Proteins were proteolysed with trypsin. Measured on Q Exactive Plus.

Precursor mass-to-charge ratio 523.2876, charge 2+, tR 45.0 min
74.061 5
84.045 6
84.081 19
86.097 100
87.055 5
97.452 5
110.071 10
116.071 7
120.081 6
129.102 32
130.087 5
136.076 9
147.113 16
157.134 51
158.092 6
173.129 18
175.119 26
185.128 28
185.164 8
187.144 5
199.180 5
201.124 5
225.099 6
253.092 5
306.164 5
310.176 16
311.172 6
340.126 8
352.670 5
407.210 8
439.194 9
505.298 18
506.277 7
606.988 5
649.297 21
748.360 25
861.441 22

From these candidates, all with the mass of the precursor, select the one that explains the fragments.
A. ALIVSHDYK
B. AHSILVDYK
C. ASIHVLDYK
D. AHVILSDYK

The answer is ALIVSHDYK, option A. Matches among the b and y ions: 6 for A, 2 for B, 2 for C and 2 for D.

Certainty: confident
Identified fragments: y1+ +K at 147.113, y2+ +Y at 310.176, y5+ +SHD at 649.297, y6+ +V at 748.360, y7+ +I at 861.441, b2+ +AL at 185.128, y1-H2O+ at 129.102, y1-NH3+ at 130.087, a2+ at 157.134, internal SH at 225.099, internal HD at 253.092, internal SHD at 340.126, internal VSHD at 439.194, imm K-NH3 at 84.081, imm L/I at 86.097, imm H at 110.071, imm Y at 136.076